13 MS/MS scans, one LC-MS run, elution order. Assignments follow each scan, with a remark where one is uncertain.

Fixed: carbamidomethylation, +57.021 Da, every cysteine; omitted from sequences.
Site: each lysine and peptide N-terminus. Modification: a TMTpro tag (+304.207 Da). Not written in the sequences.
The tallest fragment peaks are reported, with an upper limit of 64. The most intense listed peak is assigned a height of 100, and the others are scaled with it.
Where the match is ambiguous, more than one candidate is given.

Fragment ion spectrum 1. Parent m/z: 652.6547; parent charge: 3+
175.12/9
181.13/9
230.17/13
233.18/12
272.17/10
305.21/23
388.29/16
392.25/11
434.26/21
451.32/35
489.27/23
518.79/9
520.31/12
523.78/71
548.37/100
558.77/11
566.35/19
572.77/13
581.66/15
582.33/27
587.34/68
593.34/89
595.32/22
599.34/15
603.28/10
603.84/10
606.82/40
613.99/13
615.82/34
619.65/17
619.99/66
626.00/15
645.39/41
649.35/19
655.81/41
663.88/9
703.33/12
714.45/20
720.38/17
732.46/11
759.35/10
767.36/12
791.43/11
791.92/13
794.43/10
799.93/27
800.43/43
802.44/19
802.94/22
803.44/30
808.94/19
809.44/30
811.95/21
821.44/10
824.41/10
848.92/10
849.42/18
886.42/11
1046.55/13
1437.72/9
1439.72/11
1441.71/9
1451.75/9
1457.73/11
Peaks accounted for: {"y1+ +K": 451.32, "y2+ +P": 548.37, "b1+ +E": 434.26, "b4+ +TGQ": 720.38, "b5+ +T": 821.44, "b6++ +R": 489.27, "b7++ +S(+79.97)": 572.77, "y4-H3PO4+": 714.45, "b7-H3PO4+": 1046.55, "b7-H3PO4++": 523.78, "b9-H3PO4++": 655.81, "precursor-H3PO4+++": 619.99, "tag ion": 305.21}
Likeliest peptide: ETGQTRS(+79.97)PS(+79.97)PK - 0.99
Modifications: phosphorylation on S7 and phosphorylation on S9
Observed mass: 1954.942 Da
Residues the ladder does not order: T2-Q4, P8-S9

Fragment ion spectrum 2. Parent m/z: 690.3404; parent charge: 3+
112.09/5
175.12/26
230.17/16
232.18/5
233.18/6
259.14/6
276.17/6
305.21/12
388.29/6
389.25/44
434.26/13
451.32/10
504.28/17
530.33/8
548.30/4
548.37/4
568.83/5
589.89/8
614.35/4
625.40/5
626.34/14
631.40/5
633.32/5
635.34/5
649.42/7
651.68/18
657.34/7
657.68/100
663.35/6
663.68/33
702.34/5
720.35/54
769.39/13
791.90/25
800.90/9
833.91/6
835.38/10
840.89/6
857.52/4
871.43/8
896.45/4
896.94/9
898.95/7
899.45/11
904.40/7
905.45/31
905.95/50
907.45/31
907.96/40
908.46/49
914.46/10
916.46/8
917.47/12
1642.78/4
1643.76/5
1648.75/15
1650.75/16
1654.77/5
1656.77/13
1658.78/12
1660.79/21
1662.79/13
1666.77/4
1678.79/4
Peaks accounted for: {"y1+ +R": 175.12, "y2+ +T": 276.17, "y3+ +I": 389.25, "y4+ +D": 504.28, "y5+ +E": 633.32, "y6+ +S": 720.35, "y7+ +D": 835.38, "b1+ +E": 434.26, "b3+ +GG": 548.30, "b10++": 840.89, "y2-NH3+": 259.14, "y6-H2O+": 702.34, "y8-H3PO4+": 904.40, "y12-H3PO4++": 769.39, "b6-H3PO4++": 568.83, "b7-H3PO4++": 626.34, "b10-H3PO4++": 791.90, "precursor-H3PO4+++": 657.68, "imm. R-NH3": 112.09, "tag ion": 305.21}
Likeliest peptide: EGGSKS(+79.97)DSEDITR - 0.95; or EGGS(+79.97)KSDSEDITR - 0.05
Modifications: phosphorylation on S6
Observed mass: 2067.999 Da
Residues the ladder does not order: S4-S6

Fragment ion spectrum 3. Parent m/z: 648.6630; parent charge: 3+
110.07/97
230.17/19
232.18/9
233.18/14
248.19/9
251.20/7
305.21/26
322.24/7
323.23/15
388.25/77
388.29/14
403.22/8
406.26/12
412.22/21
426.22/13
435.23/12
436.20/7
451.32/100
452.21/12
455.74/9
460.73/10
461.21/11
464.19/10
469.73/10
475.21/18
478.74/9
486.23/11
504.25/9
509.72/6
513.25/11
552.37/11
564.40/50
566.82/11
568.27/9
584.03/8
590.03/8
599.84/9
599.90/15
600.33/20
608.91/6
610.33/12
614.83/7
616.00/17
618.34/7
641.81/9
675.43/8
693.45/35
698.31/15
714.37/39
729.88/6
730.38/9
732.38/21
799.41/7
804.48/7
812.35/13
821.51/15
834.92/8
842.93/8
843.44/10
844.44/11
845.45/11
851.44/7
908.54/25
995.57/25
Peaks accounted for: {"y1+ +K": 451.32, "y2+ +I": 564.40, "y3+ +E": 693.45, "y4+ +Q": 821.51, "y5+ +S": 908.54, "y6+ +S": 995.57, "y7++ +H": 566.82, "y11++": 729.88, "b1+ +T(+79.97)": 486.23, "b3+ +PD": 698.31, "b5+ +GG": 812.35, "b6++ +H": 475.21, "y3-H2O+": 675.43, "y4-NH3+": 804.48, "y9-H2O++": 614.83, "b3-H3PO4+": 600.33, "b5-H3PO4+": 714.37, "b6-H3PO4++": 426.22, "b7-H3PO4++": 469.73, "b7-H2O++": 509.72, "b8-H3PO4++": 513.25, "b10-H3PO4++": 641.81, "precursor-H3PO4+++": 616.00, "int(PDGGH)": 464.19, "imm. H": 110.07, "tag ion": 305.21, "y11++ M+1": 730.38}
Likeliest peptide: T(+79.97)PDGGHSSQEIK - 0.99
Modifications: phosphorylation on T1
Observed mass: 1942.967 Da
Residues the ladder does not order: P2-D3

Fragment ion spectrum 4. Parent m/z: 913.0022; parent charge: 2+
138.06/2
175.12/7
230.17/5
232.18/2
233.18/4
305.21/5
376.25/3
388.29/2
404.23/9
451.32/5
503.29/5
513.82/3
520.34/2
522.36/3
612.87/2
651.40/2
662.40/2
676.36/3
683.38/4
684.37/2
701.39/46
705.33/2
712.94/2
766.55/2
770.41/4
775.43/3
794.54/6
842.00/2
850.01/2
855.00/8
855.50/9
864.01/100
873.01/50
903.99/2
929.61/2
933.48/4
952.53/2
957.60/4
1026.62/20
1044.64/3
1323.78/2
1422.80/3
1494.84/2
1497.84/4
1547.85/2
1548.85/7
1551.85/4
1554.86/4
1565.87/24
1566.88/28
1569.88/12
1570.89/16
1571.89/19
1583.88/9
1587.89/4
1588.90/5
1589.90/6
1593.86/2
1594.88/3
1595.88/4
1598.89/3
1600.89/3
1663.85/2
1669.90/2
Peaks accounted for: {"y1+ +R": 175.12, "y3+ +QT": 404.23, "y4+ +V": 503.29, "y6+ +PT": 701.39, "b2+ +GK": 794.54, "b3+ +Y": 957.60, "y6-H2O+": 683.38, "y6-NH3+": 684.37, "y7-H3PO4+": 770.41, "y8-H3PO4+": 933.48, "b4-H3PO4+": 1026.62, "b6-H3PO4++": 612.87, "b7-H3PO4+": 1323.78, "b7-H3PO4++": 662.40, "a2+": 766.55, "a3+": 929.61, "precursor-H3PO4++": 864.01, "precursor-H2O++": 903.99, "tag ion": 305.21}
Likeliest peptide: GKYS(+79.97)PTVQTR - 0.90
Modifications: phosphorylation on S4
Observed mass: 1823.990 Da
Residues the ladder does not order: G1-K2, P5-T6, Q8-T9

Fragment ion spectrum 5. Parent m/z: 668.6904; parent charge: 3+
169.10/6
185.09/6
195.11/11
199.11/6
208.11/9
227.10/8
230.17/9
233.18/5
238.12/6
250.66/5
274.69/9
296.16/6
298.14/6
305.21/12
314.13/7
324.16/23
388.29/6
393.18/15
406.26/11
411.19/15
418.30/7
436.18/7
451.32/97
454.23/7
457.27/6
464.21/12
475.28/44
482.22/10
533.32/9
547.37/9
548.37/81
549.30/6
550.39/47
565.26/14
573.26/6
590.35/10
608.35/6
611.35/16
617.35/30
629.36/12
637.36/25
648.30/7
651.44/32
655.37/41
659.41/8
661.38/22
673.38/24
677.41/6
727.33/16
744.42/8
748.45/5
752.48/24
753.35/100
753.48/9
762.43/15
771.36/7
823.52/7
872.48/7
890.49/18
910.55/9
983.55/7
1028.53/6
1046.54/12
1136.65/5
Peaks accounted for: {"y1+ +K": 451.32, "y2+ +V": 550.39, "y3+ +T": 651.44, "y4+ +T": 752.48, "y5+ +A": 823.52, "y6+ +S": 910.55, "y8+ +PE": 1136.65, "y9++ +P": 617.35, "b1+ +T": 406.26, "b2+ +S(+79.97)": 573.26, "b4+ +PT": 771.36, "y9-H2O++": 608.35, "b2-H3PO4+": 475.28, "b4-H3PO4+": 673.38, "b4-H2O+": 753.35, "int(PP)": 195.11, "int(PT)": 199.11, "int(PE)": 227.10, "int(PTP)": 296.16, "int(PES)": 314.13, "int(PPE)": 324.16, "int(PPES)": 411.19, "int(PPESA)": 482.22, "tag ion": 305.21}
Likeliest peptide: TS(+79.97)PTPPESATTVK - 0.98
Modifications: phosphorylation on S2
Observed mass: 2003.049 Da
Residues the ladder does not order: P3-T4, P6-E7

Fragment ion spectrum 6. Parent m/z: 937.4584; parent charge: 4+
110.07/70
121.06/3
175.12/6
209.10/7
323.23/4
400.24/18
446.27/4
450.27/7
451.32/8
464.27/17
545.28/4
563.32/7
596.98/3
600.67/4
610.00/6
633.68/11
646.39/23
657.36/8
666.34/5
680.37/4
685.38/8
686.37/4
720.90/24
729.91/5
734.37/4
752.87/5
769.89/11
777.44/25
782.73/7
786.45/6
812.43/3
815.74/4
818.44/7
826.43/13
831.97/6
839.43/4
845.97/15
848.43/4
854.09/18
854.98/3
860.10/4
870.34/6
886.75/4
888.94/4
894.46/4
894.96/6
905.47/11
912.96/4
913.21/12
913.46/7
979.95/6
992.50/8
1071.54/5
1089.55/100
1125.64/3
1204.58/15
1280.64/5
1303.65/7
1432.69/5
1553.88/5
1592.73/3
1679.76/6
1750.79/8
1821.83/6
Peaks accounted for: {"y1+ +R": 175.12, "y4+ +SLA": 446.27, "y6+ +SI": 646.39, "y8+ +GD": 818.44, "y9+ +S": 905.47, "y10+ +S": 992.50, "y11+ +P": 1089.55, "y11++": 545.28, "y12+ +D": 1204.58, "y13+ +V": 1303.65, "y14+ +E": 1432.69, "y15+ +C": 1592.73, "y16+ +S": 1679.76, "y17+ +A": 1750.79, "y18+ +A": 1821.83, "y19++ +H": 979.95, "b10++": 734.37, "b11++ +A": 769.89, "b12++ +L": 826.43, "b13++ +H": 894.96, "b13+++": 596.98, "b15+++ +HA": 666.34, "b21+++": 886.75, "y11-H2O+": 1071.54, "b5-H3PO4++": 400.24, "b6-H3PO4++": 464.27, "b8-H3PO4+": 1125.64, "b8-H3PO4++": 563.32, "b10-H3PO4++": 685.38, "b11-H3PO4++": 720.90, "b12-H3PO4+": 1553.88, "b12-H3PO4++": 777.44, "b13-H3PO4++": 845.97, "b21-H3PO4++": 1280.64, "precursor-H3PO4++++": 912.96, "int(HA)": 209.10, "imm. H": 110.07, "precursor-H3PO4++++ M+1": 913.21, "precursor-H3PO4++++ M+2": 913.46}
Likeliest peptide: TRPAS(+79.97)QPTPFALHHAASCEVDPSSGDSISLAR - 0.50; or T(+79.97)RPASQPTPFALHHAASCEVDPSSGDSISLAR - 0.50
Observed mass: 3745.804 Da

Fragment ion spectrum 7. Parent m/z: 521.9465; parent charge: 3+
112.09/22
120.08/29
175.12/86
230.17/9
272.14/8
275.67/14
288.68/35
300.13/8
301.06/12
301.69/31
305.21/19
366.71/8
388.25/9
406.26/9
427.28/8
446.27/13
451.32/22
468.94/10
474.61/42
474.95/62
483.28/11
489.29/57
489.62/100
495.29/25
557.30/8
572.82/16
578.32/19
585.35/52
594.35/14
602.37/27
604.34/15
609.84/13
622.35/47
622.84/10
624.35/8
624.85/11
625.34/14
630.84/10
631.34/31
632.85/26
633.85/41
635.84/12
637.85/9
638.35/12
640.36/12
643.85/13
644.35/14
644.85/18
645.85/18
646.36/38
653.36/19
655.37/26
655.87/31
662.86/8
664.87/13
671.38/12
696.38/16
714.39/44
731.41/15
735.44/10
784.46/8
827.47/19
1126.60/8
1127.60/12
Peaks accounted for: {"y1+ +R": 175.12, "y5+": 602.37, "y5++": 301.69, "y6+ +E": 731.41, "b1+ +T": 406.26, "y3-NH3+": 427.28, "y5-NH3+": 585.35, "y6-NH3+": 714.39, "y7-NH3+": 827.47, "b3-H3PO4+": 622.35, "b4-H3PO4+": 735.44, "precursor-H3PO4+++": 489.29, "imm. R-NH3": 112.09, "imm. F": 120.08, "tag ion": 305.21, "precursor-H3PO4+++ M+1": 489.62}
Likeliest peptide: TS(+79.97)FLEGTLRR - 0.95
Modifications: phosphorylation on S2
Observed mass: 1562.818 Da
Residues the ladder does not order: S2-L4, G6-R9

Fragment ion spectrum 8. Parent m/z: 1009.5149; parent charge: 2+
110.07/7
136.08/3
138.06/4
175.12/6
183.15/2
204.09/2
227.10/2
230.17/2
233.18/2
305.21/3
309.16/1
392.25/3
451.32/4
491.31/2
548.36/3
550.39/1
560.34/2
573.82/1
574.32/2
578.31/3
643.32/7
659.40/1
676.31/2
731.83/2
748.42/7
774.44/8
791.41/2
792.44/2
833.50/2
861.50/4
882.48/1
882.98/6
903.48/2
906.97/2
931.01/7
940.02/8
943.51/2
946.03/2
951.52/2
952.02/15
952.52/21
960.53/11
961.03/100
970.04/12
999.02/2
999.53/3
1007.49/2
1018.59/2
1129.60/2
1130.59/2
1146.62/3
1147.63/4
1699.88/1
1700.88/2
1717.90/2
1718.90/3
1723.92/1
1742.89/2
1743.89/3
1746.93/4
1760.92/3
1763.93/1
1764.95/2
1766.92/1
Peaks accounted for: {"y1+ +R": 175.12, "y4+ +LIF": 548.36, "y6+ +PE": 774.44, "y9+ +ESR": 1146.62, "y9++": 573.82, "b1+ +S": 392.25, "b2+ +V": 491.31, "y9-NH3+": 1129.60, "b3-H3PO4+": 560.34, "b4-H3PO4+": 659.40, "b6-H3PO4+": 903.48, "precursor-H3PO4++": 960.53, "tag ion": 305.21, "y9+ M+1": 1147.63}
Likeliest peptide: SVS(+79.97)VDESRPELIFR - 0.90
Modifications: phosphorylation on S3
Observed mass: 2017.015 Da
Residues the ladder does not order: S3-D5, E6-R8, P9-E10, L11-F13

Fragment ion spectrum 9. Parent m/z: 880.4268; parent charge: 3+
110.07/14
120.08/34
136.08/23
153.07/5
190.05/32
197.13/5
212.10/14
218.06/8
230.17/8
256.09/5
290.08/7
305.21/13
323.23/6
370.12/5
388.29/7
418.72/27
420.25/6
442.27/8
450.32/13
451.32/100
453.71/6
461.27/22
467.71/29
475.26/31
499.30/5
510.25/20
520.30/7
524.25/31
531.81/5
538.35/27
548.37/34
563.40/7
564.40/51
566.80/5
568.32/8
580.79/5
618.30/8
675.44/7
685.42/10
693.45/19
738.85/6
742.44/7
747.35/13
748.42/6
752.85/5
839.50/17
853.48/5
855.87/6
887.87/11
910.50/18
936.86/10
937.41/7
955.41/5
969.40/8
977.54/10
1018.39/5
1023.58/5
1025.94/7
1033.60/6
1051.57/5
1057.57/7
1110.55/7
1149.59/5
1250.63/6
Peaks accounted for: {"y1+ +K": 451.32, "y2+ +S": 538.35, "y3+ +F": 685.42, "y4+ +G": 742.44, "y5+ +P": 839.50, "y5++": 420.25, "b1+ +H": 442.27, "b2+ +G": 499.30, "b6++": 467.71, "b7++ +I": 524.25, "b8++ +I": 580.79, "b3-H3PO4+": 568.32, "b6-H3PO4++": 418.72, "b7-H3PO4++": 475.26, "b8-H3PO4++": 531.81, "int(PN)": 212.10, "imm. H": 110.07, "imm. F": 120.08, "tag ion": 305.21}
Likeliest peptide: HGS(+79.97)GPNIILTGDSS(+79.97)PGFSK - 0.65; or HGS(+79.97)GPNIILTGDS(+79.97)SPGFSK - 0.20; or HGS(+79.97)GPNIILT(+79.97)GDSSPGFSK - 0.15
Observed mass: 2638.259 Da

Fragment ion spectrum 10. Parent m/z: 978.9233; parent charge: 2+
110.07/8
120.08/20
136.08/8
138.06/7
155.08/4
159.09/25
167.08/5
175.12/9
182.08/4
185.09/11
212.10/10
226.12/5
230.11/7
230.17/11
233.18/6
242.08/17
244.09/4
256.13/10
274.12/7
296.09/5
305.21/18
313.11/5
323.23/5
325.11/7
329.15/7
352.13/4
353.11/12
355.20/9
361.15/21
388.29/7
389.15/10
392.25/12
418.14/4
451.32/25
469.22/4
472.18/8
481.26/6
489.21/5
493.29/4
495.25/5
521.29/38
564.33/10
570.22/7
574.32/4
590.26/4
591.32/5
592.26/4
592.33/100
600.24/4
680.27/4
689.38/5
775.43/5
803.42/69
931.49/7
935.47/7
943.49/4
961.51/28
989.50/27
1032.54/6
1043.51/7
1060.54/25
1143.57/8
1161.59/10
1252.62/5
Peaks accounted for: {"y1+ +Y": 182.08, "y2+ +F": 329.15, "b1+ +S": 392.25, "b2+ +E": 521.29, "b3+ +A": 592.33, "b4+ +P": 689.38, "b5+ +N": 803.42, "b6+ +W": 989.50, "b7+ +A": 1060.54, "b8+ +T": 1161.59, "y5-H3PO4+": 570.22, "b3-H2O+": 574.32, "b7-NH3+": 1043.51, "b8-H2O+": 1143.57, "a2+": 493.29, "a3+": 564.33, "a5+": 775.43, "a6+": 961.51, "a7+": 1032.54, "int(PN)": 212.10, "int(TQ)": 230.11, "int(QD)": 244.09, "int(APNW)": 469.22, "imm. F": 120.08, "imm. Y": 136.08, "imm. W": 159.09, "tag ion": 305.21}
Likeliest peptide: SEAPNWATQDS(+79.97)GFY - 0.98
Modifications: phosphorylation on S11
Observed mass: 1955.832 Da
Residues the ladder does not order: Q9-G12

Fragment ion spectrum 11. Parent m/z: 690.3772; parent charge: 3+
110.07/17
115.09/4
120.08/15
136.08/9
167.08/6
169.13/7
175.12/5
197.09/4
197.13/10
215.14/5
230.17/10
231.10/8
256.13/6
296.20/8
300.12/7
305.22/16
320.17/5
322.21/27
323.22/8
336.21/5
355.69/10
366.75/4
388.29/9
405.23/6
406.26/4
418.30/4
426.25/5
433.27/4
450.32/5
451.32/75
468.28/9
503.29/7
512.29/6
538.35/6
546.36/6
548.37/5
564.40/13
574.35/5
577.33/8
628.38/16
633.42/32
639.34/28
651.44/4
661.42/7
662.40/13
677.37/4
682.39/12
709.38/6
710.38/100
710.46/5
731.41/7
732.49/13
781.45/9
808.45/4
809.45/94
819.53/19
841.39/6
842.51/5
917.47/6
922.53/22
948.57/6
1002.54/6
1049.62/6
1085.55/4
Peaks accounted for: {"y1+ +K": 451.32, "y2+ +L": 564.40, "y3+ +S(+79.97)": 731.41, "b1+ +Y": 468.28, "b3+ +NG": 639.34, "b4+ +A": 710.38, "b5+ +V": 809.45, "b6+ +L": 922.53, "y3-H3PO4+": 633.42, "y4-H3PO4+": 732.49, "y4-H3PO4++": 366.75, "y5-H3PO4+": 819.53, "y6-H3PO4+": 948.57, "y7-H3PO4+": 1049.62, "a4+": 682.39, "a5+": 781.45, "int(LT-H2O)": 197.13, "int(LT)": 215.14, "int(TE)": 231.10, "imm. Y": 136.08, "tag ion": 305.22}
Likeliest peptide: YNGAVLTESVS(+79.97)LK - 0.99
Modifications: phosphorylation on S11
Observed mass: 2068.110 Da
Residues the ladder does not order: N2-G3, T7-V10

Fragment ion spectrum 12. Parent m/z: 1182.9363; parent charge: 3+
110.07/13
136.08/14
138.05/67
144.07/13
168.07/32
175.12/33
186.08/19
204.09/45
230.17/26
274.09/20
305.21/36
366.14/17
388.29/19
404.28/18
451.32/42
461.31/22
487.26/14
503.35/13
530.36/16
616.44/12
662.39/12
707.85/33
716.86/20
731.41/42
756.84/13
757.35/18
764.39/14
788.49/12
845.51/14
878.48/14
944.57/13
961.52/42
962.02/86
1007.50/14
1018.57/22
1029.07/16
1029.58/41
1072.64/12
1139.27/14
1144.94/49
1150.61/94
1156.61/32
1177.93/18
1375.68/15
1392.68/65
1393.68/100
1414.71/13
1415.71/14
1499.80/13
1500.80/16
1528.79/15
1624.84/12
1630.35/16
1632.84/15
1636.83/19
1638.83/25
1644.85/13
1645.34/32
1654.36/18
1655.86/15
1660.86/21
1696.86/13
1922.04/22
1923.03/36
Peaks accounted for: {"y1+ +R": 175.12, "y12+": 1392.68, "y14+ +PK": 1922.04, "y14++": 961.52, "b3+ +SRN": 662.39, "b10++": 756.84, "b4-H3PO4+": 731.41, "b5-H3PO4+": 878.48, "b10-H3PO4+": 1414.71, "b10-H3PO4++": 707.85, "b11-H3PO4++": 764.39, "b12-H3PO4+": 1624.84, "b13-H3PO4++": 1029.07, "imm. Y": 136.08, "tag ion": 305.21, "b10++ M+1": 757.35, "y14++ M+1": 962.02, "y12+ M+1": 1393.68, "b10-H3PO4+ M+1": 1415.71, "y14+ M+1": 1923.03}
Likeliest peptide: SRNS(+79.97)FSSYAQLPKPTSTYSLSSFFR - 0.45; or SRNSFS(+79.97)SYAQLPKPTSTYSLSSFFR - 0.25; or SRNSFSS(+79.97)YAQLPKPTSTYSLSSFFR - 0.10; or another sequence or form - 0.20
Observed mass: 3545.787 Da

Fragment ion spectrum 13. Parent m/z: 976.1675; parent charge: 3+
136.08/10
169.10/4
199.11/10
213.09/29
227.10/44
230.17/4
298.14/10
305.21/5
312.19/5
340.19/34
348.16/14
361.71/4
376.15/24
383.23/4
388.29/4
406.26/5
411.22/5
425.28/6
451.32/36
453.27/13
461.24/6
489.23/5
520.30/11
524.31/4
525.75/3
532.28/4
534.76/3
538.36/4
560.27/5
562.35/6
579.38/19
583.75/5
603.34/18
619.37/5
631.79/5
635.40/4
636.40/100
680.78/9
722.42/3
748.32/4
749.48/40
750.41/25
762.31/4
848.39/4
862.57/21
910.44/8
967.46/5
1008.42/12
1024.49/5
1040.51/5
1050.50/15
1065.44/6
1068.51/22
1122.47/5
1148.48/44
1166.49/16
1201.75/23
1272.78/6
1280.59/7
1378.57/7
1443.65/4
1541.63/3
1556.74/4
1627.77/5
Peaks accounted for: {"y1+ +K": 451.32, "y2+ +Q": 579.38, "y3+ +G": 636.40, "y4+ +L": 749.48, "y5+ +L": 862.57, "y8+ +PEI": 1201.75, "y9+ +A": 1272.78, "b1+ +T": 406.26, "b2+ +N": 520.30, "b4+ +T(+79.97)F": 848.39, "b5+ +C": 1008.42, "b6+ +G": 1065.44, "b7+ +T": 1166.49, "b9+ +PD": 1378.57, "b10+ +Y": 1541.63, "y2-NH3+": 562.35, "y3-NH3+": 619.37, "b3-H3PO4+": 603.34, "b4-H3PO4+": 750.41, "b5-H3PO4+": 910.44, "b6-H3PO4+": 967.46, "b7-H3PO4+": 1068.51, "b7-H2O+": 1148.48, "b9-H3PO4+": 1280.59, "b10-H3PO4+": 1443.65, "b11-H3PO4+": 1556.74, "b12-H3PO4+": 1627.77, "int(AP)": 169.10, "int(TP)": 199.11, "int(PD)": 213.09, "int(PE)": 227.10, "int(APE)": 298.14, "int(PEI)": 340.19, "int(PDY)": 376.15, "int(IAPE)": 411.22, "int(PEIL)": 453.27, "int(PDYI)": 489.23, "int(PDYIA)": 560.27, "imm. Y": 136.08, "tag ion": 305.21}
Likeliest peptide: TNT(+79.97)FCGTPDYIAPEILLGQK - 0.99
Modifications: phosphorylation on T3
Observed mass: 2925.481 Da
Residues the ladder does not order: T3-F4, P8-D9, P13-I15

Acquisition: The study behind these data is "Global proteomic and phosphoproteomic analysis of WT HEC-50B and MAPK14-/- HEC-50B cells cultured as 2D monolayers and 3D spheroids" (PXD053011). Sample from Homo sapiens. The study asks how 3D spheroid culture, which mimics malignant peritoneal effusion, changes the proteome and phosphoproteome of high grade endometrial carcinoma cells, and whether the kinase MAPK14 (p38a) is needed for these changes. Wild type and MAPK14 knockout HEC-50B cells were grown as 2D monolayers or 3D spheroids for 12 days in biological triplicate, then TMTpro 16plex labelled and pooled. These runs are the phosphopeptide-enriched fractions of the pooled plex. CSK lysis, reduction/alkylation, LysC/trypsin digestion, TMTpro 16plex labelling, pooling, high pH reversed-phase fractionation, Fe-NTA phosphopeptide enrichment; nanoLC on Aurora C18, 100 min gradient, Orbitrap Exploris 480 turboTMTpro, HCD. Recorded for this sample: strain: HEC-50B; material: cells; time: 12 days culture; extract: phosphopeptides (Fe-NTA enrichment); mixed conditions: wild type and MAPK14 knockout, 2D monolayer and 3D spheroid; fraction: 1. Digestion protease: trypsin. The mass spectrometer used was Orbitrap Exploris 480, with HCD as the fragmentation method.